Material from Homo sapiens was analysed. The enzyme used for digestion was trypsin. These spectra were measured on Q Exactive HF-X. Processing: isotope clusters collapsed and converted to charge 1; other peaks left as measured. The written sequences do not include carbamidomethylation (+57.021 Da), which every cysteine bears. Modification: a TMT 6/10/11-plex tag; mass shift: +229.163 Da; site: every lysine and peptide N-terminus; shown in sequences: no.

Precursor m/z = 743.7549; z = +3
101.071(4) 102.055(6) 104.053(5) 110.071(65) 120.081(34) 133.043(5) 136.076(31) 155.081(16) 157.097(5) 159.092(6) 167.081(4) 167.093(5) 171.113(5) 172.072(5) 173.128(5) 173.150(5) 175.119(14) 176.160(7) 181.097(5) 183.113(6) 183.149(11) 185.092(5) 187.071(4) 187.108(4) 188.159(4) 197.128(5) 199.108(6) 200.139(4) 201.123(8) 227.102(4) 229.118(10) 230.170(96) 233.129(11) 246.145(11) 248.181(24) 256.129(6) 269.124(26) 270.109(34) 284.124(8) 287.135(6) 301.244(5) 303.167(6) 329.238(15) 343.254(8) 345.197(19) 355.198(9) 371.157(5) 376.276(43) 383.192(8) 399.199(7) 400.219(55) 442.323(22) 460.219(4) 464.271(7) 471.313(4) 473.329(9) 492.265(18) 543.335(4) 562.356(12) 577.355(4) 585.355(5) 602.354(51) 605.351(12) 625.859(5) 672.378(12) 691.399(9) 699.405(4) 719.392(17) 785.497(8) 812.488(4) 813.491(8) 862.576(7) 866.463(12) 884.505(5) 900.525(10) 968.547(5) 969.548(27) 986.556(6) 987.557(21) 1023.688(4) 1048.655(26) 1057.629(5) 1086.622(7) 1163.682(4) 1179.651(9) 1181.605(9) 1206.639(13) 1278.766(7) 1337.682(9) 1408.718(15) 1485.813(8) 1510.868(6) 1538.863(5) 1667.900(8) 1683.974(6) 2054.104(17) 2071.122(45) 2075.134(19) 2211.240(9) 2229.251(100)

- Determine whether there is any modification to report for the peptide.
  No, none to report.

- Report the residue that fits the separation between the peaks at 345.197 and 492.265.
  The distance between the peaks is 147.068, which fits the residue mass of phenylalanine (F), 147.068.

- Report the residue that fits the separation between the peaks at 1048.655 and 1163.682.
  Gap of 115.027 observed, consistent with residue mass 115.027 for aspartate (D).

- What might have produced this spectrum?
  #1 DFINFISDKEWK [very high]

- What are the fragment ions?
  prec at 2229.25; whole tag at 230.17; y1 at 376.28; imm. F at 120.08; y4 at 1048.66; b1 at 345.20; b2 at 492.27; b4 at 719.39; y2 at 562.36; b5 at 866.46; b3 at 605.35; y3 at 691.40; b8 at 1181.61; b10 at 1667.90; a2 at 464.27; imm. W at 159.09; y8 at 1510.87; imm. E at 102.06; y6^2+ at 625.86; b9 at 1538.86; a3 at 577.36; y5 at 1163.68

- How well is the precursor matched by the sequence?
  The calculated m/z equals 743.7556; accordingly, the error equals -1.0 ppm.

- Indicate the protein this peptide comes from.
  Thioredoxin-related transmembrane protein 1 (TMX1, Q9H3N1), residues 122 to 133.